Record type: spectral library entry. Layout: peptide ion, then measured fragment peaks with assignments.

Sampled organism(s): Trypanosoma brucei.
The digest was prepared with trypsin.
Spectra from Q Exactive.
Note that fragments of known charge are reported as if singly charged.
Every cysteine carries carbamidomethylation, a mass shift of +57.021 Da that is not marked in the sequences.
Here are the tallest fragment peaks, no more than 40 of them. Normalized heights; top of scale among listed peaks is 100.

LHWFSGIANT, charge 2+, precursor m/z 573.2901
110.072 48 H immonium
120.067 19 y1
120.081 93 F immonium
129.103 37
130.050 18
136.076 75
147.113 24
159.092 17 W immonium
166.062 24
175.119 32
185.165 49
186.088 26 internal AN
187.108 71
199.181 63
213.160 29
215.103 20
216.098 55 y2-H2O
217.082 66 y2-NH3
223.156 22 a2
227.176 16
234.128 18
251.151 100 b2
287.135 22 y3-H2O
288.119 23 y3-NH3
310.159 19
437.230 57 b3
504.275 19
544.327 17
631.359 17
710.342 22 b6-H2O
728.351 62 b6
813.442 25 a7
841.437 54 b7
912.474 27 b8
918.507 50
933.506 27
1041.556 29
1178.613 89
1291.699 30
1503.850 27
Conf.: 0.99

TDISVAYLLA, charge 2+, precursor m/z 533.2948
102.068 16
120.081 8
124.081 9
129.102 5
131.070 6
133.086 100
136.076 28 Y immonium
146.094 7
155.099 17
164.105 5
167.055 6
171.076 4
175.119 5
177.112 49
187.108 4
199.125 9
199.181 8
201.124 4
203.139 31 y2
217.082 12 b2
221.138 13
225.044 7
227.176 7
235.109 7
239.095 11
258.145 5 internal SVA
299.062 5
330.166 6 b3
348.192 5 internal AYL
399.187 6 b4-H2O
403.198 13
405.240 5
421.210 4 internal SVAY
456.210 7
516.281 10
569.293 11 b6-H2O
587.307 14 b6
619.271 9
732.357 15 b7-H2O
750.366 7 b7
Conf.: 0.99

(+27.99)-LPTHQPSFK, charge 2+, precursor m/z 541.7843
102.055 20
110.072 70 H immonium
120.081 100 F immonium
129.103 81 y1-H2O
130.087 34 y1-NH3
136.076 87
143.118 14
147.113 43 y1
157.133 22
159.092 15
175.119 58
185.129 25
199.181 50
201.123 14
219.149 26
229.154 17
262.086 15
290.080 18
478.267 38 y4
589.297 19 y5-NH3
592.289 38
605.307 33 b5
658.371 23
721.336 28
743.384 27 y6
786.430 30
820.401 15
834.478 19
844.428 14 y7
899.515 28
941.484 22 y8
970.555 13
1002.500 50
1019.505 14
1036.501 46
1082.566 54 prec
1273.560 17
1291.577 63
1293.561 16
1404.662 19
Conf.: 0.90